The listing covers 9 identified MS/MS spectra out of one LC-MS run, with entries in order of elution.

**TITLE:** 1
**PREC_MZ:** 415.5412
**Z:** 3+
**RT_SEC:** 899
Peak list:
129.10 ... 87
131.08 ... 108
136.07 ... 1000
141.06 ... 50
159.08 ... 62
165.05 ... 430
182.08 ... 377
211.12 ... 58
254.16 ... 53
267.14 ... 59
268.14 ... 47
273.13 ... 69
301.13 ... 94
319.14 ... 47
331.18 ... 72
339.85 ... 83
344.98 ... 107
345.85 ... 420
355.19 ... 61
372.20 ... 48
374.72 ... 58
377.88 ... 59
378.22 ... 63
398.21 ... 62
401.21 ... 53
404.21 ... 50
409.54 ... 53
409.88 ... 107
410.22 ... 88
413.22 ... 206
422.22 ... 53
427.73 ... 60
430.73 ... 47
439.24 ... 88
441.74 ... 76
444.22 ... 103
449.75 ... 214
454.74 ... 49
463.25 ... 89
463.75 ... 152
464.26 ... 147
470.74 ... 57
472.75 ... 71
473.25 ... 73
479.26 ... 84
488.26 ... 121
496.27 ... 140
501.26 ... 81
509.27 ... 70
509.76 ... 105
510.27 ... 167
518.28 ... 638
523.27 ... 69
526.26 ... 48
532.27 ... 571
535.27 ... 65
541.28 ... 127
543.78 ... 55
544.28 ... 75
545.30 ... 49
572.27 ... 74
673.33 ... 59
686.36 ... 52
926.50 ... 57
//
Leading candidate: GTERQPRTHY, probability 99%
Formula: C52H81N19O17; Calculated monoisotopic mass: 1243.6058 Da
Peaks accounted for: immonium Y (136.07), b9++ (532.27), y1+ (182.08), b7++ (413.22), b8++ (463.75), a2+ (131.08), b4+ (444.22), y2-H2O+ (301.13), y7++ (479.26), a5+ (544.28), b5+ (572.27), b9-H2O++ (523.27), y8-NH3++ (535.27), b2+ (159.08), y5+ (673.33), y7-NH3++ (470.74), y8++ (543.78), prec-H2O+++ (409.54), y6++ (401.21), int(PR) (254.16), b2-H2O+ (141.06), b8-H2O++ (454.74), y2+ (319.14)

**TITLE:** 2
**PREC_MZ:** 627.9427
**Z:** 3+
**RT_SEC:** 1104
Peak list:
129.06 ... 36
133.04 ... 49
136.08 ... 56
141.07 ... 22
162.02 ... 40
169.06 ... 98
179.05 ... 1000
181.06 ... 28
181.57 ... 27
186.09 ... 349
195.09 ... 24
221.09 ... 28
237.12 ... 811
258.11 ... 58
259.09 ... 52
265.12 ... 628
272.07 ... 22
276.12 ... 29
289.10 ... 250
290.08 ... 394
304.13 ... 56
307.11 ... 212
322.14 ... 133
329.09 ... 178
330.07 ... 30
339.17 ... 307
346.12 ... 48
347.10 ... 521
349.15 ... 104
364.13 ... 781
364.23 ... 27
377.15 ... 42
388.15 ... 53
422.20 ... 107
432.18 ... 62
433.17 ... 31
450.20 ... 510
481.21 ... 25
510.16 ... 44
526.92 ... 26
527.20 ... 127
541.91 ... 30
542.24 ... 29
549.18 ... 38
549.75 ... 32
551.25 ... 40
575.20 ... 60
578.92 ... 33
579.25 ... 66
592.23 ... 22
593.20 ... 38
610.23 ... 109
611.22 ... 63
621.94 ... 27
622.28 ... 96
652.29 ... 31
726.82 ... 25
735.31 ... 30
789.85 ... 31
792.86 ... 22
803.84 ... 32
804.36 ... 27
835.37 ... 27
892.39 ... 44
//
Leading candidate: (pyro)-QSVSGHGQAGPHQQSHQE, probability 90%
Formula: C76H112N28O29; Calculated monoisotopic mass: 1880.8150 Da
Peaks accounted for: prec-NH3+++ (622.28), b6+ (579.25), y2-H2O+ (258.11), y2-NH3+ (259.09), b10+ (892.39), y10-NH3++ (551.25), y12++ (652.29), y2+ (276.12), b2-H2O+ (181.06), prec-H2O+++ (621.94), b9+ (835.37), b15-NH3++ (726.82)

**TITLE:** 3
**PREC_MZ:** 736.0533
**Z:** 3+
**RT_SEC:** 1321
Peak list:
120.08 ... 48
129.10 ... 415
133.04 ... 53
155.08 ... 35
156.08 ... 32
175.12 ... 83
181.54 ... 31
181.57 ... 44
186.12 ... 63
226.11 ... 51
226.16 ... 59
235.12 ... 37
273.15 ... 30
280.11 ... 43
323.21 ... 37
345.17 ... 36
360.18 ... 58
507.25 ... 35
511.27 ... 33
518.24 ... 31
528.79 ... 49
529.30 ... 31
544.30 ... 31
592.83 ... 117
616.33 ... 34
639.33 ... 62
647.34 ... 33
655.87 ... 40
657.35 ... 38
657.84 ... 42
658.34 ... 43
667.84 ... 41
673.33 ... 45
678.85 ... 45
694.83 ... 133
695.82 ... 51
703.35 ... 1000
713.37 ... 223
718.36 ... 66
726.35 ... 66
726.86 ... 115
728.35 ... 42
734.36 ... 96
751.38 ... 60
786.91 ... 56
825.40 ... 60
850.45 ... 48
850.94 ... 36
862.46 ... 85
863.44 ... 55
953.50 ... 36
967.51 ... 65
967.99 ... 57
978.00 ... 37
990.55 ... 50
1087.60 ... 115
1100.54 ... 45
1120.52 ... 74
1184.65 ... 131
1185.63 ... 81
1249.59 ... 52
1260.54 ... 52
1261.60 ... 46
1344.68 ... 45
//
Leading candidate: SGKSFKAGVC(cam)PPKKSAQC(cam)LR, probability 99%
Formula: C94H160N30O27S2; Calculated monoisotopic mass: 2205.1511 Da
Peaks accounted for: y12-H2O++ (713.37), y10+ (1184.65), y10++ (592.83), y9+ (1087.60), y6+ (734.36), b9+ (862.46), y1+ (175.12), y17++ (967.51), b4+ (360.18), immonium C(cam) (133.04), y8+ (990.55), immonium F (120.08), y15++ (850.45), b13+ (1344.68), b5+ (507.25), y5+ (647.34), y9++ (544.30), b3+ (273.15)

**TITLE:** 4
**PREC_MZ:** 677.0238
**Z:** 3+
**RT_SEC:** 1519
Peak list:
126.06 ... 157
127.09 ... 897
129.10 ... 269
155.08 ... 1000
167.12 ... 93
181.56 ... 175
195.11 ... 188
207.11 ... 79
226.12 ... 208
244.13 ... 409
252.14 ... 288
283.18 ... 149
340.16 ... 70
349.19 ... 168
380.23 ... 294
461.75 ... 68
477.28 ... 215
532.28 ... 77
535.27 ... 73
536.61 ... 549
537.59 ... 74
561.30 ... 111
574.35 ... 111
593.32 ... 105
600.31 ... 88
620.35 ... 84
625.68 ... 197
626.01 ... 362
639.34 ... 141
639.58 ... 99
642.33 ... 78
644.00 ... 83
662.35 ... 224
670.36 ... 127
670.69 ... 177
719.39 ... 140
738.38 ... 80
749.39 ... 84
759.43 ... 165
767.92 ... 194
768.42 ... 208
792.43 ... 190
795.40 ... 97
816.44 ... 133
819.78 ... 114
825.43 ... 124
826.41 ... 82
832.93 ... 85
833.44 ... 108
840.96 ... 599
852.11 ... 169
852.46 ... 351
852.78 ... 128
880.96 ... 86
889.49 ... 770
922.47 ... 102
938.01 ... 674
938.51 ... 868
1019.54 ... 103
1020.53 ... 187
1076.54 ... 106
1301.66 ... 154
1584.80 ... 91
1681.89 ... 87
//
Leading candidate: GPPPPPGKPQGPPPQGGNKPQ, probability 99%
Formula: C91H141N27O26; Calculated monoisotopic mass: 2028.0541 Da
Peaks accounted for: b2+ (155.08), a2+ (127.09), y19++ M+1 (938.51), y18++ (889.49), y19++ (938.01), y17++ (840.96), y2+ (244.13), int(PPGK) (380.23), b3+ (252.14), y2-H2O+ (226.12), y16++ (792.43), int(PP) (195.11), b4+ (349.19), y13+ (1301.66), y8+ (825.43), y11+ (1076.54), y18+++ (593.32), y10+ (1019.54), y9+ (922.47), int(PP-CO) (167.12), b7+ (600.31), y18-NH3++ (880.96), y9++ (461.75)

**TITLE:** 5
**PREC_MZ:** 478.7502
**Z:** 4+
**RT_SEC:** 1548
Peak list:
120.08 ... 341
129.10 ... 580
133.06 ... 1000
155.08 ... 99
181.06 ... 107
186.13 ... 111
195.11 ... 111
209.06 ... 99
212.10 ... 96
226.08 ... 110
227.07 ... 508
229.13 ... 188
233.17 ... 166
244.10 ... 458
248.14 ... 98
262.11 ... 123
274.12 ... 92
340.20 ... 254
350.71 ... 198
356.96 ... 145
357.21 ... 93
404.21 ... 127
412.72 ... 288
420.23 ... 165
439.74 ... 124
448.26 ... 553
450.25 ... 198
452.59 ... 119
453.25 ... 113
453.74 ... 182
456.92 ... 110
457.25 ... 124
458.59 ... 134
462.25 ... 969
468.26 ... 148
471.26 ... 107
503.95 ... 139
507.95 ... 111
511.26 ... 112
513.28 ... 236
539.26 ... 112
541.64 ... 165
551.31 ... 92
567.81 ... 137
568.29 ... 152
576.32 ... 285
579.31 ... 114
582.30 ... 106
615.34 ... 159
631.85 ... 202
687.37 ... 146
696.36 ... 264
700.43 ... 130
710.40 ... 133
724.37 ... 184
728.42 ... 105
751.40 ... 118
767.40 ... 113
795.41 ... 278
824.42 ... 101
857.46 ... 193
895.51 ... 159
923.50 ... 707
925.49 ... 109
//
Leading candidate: KAGKGMHGGVPGGKQFIEN, probability 90%
Formula: C83H134N26O24S; Calculated monoisotopic mass: 1910.9785 Da
Peaks accounted for: y1+ (133.06), b10++ (462.25), b10+ (923.50), y2-H2O+ (244.10), b3-H2O++ (120.08), b9++ (412.72), int(PGGK) (340.20), b16+++ (513.28), b14++ (631.85), b10-NH3++ (453.74), a10+ (895.51), int(PGGKQF) (615.34), int(PGGKQ) (468.26), b15-NH3++ (687.37), b13++ (567.81), b7+ (710.40), b9-NH3++ (404.21), y2+ (262.11), b8+ (767.40), b10-H2O++ (453.25), b9+ (824.42), int(PGG) (212.10)

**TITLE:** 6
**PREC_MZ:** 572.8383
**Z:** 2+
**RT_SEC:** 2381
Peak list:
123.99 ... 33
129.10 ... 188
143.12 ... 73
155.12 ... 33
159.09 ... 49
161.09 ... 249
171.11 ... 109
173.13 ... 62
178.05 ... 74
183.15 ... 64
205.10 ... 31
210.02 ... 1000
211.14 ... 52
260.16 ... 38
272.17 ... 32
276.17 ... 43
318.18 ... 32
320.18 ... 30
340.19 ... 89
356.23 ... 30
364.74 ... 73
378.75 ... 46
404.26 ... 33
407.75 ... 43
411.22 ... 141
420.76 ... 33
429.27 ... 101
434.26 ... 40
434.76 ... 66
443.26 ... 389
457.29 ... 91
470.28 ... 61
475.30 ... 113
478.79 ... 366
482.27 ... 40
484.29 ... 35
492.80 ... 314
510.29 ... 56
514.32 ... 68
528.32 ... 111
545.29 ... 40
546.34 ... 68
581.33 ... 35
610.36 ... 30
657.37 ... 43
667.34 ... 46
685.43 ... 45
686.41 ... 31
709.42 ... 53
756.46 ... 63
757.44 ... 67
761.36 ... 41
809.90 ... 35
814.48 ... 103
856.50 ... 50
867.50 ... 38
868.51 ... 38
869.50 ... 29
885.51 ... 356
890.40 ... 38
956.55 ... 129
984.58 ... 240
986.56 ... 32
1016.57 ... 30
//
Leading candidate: KFKAPLEAVAA, probability 99%
Formula: C54H89N13O14; Calculated monoisotopic mass: 1143.6652 Da
Peaks accounted for: b8++ (443.26), b8+ (885.51), b9++ (492.80), y2+ (161.09), b9+ (984.58), int(APLE) (411.22), b4+ (475.30), b10++ (528.32), b7+ (814.48), b4-H2O+ (457.29), int(PLE) (340.19), b8-NH3++ (434.76), int(PLEAV) (510.29), b6+ (685.43), b7++ (407.75), b2+ (276.17), b8-H2O++ (434.26), b8-H2O+ (867.50), y3+ (260.16), b8-NH3+ (868.51), int(PLEAVA) (581.33), b9-NH3++ (484.29), b3+ (404.26), y10+ (1016.57), y9+ (869.50)

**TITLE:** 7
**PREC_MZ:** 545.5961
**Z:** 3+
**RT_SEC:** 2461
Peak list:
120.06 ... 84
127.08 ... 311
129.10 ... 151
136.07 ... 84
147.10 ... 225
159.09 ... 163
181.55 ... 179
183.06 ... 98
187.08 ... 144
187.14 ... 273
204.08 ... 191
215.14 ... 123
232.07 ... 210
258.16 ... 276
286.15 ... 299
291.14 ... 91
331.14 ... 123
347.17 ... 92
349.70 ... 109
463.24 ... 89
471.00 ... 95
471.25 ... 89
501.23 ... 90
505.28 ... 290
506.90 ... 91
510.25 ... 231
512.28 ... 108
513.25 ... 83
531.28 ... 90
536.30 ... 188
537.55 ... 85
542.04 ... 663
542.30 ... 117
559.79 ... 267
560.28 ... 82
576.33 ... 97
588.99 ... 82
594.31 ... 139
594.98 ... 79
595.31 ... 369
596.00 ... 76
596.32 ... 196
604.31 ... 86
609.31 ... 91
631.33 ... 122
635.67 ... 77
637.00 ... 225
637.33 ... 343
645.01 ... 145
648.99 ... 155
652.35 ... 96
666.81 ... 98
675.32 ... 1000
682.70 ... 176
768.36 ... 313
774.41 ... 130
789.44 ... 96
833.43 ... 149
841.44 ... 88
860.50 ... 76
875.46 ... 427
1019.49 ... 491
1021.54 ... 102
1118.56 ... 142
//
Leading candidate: VWC(cam)AVGEQELRKC(cam), probability 99%
Formula: C69H111N21O21S2; Calculated monoisotopic mass: 1633.7705 Da
Peaks accounted for: y11++ (675.32), y8+ (1019.49), y10++ (595.31), y12++ (768.36), b2+ (286.15), a2+ (258.16), y9++ (559.79), y8++ (510.25), immonium W (159.09), y6+ (833.43), y9+ (1118.56), int(C(cam)AV) (331.14), y11-NH3++ (666.81), y4+ (576.33), y3+ (463.24)

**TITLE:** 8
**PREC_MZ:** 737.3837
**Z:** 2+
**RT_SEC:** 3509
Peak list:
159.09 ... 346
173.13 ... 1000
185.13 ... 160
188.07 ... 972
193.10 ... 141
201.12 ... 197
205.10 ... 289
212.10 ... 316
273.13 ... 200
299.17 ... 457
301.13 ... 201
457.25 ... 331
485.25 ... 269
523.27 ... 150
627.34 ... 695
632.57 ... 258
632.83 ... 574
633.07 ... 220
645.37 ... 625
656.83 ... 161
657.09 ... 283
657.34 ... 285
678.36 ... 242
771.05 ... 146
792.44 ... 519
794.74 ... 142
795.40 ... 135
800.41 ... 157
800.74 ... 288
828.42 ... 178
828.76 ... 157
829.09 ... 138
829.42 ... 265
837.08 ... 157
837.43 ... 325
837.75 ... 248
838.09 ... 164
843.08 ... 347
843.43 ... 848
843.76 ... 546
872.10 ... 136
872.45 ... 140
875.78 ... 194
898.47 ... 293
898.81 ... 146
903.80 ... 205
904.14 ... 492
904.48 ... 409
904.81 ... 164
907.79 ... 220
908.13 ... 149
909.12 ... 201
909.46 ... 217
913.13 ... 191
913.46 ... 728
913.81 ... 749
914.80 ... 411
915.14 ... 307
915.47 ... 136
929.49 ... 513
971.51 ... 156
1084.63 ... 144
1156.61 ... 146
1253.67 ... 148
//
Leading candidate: GYPNLHFPLRPY, probability 90%
Formula: C72H100N18O16; Calculated monoisotopic mass: 1472.7565 Da
Peaks accounted for: y10++ (627.34), y5+ (645.37), y6+ (792.44), y7+ (929.49), b7+ (829.42), y10+ (1253.67), y9+ (1156.61), a2+ (193.10)

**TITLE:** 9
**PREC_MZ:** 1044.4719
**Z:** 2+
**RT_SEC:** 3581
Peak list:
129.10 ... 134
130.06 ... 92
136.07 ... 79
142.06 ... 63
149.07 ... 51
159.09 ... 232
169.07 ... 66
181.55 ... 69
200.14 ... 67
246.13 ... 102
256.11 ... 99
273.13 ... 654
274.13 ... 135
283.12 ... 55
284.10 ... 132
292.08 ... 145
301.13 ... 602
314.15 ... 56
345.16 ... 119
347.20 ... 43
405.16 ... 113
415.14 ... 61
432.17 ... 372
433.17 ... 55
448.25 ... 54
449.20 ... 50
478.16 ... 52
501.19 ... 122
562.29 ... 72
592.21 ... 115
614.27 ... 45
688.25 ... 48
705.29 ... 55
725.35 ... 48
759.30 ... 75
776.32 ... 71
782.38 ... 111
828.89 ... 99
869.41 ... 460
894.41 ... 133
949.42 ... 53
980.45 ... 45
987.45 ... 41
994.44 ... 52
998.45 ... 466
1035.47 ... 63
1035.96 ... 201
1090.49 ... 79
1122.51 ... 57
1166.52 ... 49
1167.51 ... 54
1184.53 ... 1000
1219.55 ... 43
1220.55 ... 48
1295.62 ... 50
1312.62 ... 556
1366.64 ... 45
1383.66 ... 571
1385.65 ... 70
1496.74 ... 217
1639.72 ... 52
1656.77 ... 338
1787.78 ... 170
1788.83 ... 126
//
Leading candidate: NWMC(cam)LAKWESGYNTRAT, probability 99%
Formula: C91H134N26O27S2; Calculated monoisotopic mass: 2086.9353 Da
Peaks accounted for: y10+ (1184.53), a2+ (273.13), b2+ (301.13), y12+ (1383.66), y11+ (1312.62), y9+ (998.45), y8+ (869.41), b3+ (432.17), y14+ (1656.77), immonium W (159.09), y13+ (1496.74), prec-NH3++ (1035.96), int(MC(cam)) (292.08), y15++ (894.41), b2-NH3+ (284.10), int(C(cam)LA) (345.16), int(MC(cam)L) (405.16), y7+ (782.38), y14++ (828.89), b8+ (1090.49), immonium Y (136.07), b6-NH3+ (759.30), y5+ (562.29), b6+ (776.32), int(AK) (200.14), prec-H2O++ (1035.47), b3-NH3+ (415.14), b5+ (705.29), b2-H2O+ (283.12), y4+ (448.25), y10-NH3+ (1167.51), b15++ (949.42), y10-H2O+ (1166.52), b9+ M+1 (1220.55), y6+ (725.35), b5-NH3+ (688.25), y9-H2O+ (980.45), y12-NH3+ (1366.64), b9+ (1219.55), y3+ (347.20), y16++ (987.45)

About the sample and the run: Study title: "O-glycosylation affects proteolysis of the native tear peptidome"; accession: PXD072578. The sample was prepared from Homo sapiens. Sample conditions: material: tear fluid; extract: endogenous peptides (10 kDa filtrate). The spectra come from peptides that were not subjected to protease digestion. Instrument: Orbitrap Eclipse; fragmentation: HCD.